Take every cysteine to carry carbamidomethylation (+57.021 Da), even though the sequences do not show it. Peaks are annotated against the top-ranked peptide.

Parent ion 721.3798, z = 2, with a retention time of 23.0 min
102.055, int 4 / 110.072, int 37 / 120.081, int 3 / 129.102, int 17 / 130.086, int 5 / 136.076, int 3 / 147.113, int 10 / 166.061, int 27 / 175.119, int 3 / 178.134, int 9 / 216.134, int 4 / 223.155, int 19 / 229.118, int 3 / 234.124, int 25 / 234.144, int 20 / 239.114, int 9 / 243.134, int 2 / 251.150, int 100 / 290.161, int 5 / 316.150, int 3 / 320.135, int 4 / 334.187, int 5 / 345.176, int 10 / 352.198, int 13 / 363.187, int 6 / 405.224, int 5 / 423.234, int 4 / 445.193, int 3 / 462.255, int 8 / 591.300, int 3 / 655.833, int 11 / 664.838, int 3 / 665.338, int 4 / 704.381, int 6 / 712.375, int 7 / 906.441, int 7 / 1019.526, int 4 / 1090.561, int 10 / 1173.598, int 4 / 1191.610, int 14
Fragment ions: 102.055 (imm E), 110.072 (imm H), 129.102 (y1-H2O), 130.086 (y1-NH3), 147.113 (y1), 216.134 (y2-H2O), 223.155 (a2), 229.118 (int(DL)), 234.144 (y2), 239.114 (int(HT)), 243.134 (int(LE)), 251.150 (b2), 316.150 (int(ISD)), 334.187 (b3-H2O), 345.176 (y3-H2O), 352.198 (b3), 363.187 (y3), 405.224 (b4-H2O), 423.234 (b4), 445.193 (int(SDLE)), 462.255 (y4), 591.300 (y5), 655.833 (y12-H2O^2), 664.838 (y12^2), 665.338 (y12^2+i), 704.381 (y6), 712.375 (prec-H2O^2), 906.441 (y8), 1019.526 (y9), 1090.561 (y10), 1173.598 (y11-H2O), 1191.610 (y11)
Peptide call: LHTAISDLEVESK
ID confidence: 0.99
Error: -0.7 ppm; Matched intensity: 82%; Bonds covered: 11 of 12; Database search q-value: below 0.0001; Protein: Valine--tRNA ligase (valS, B6EMT0); Position in protein: 179-191; Protein's organism: Aliivibrio salmonicida; Order taken from the database: S6-D7

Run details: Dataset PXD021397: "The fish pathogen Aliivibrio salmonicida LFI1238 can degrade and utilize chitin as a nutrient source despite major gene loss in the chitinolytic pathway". The sample was sourced from Aliivibrio salmonicida LFI1238. The sample: strain: LFI1238; medium: minimal medium with 1% beta-chitin as sole carbon source; time: mid-exponential phase. The proteins had been digested by trypsin. The instrument in this experiment was Q Exactive; ions were fragmented by HCD.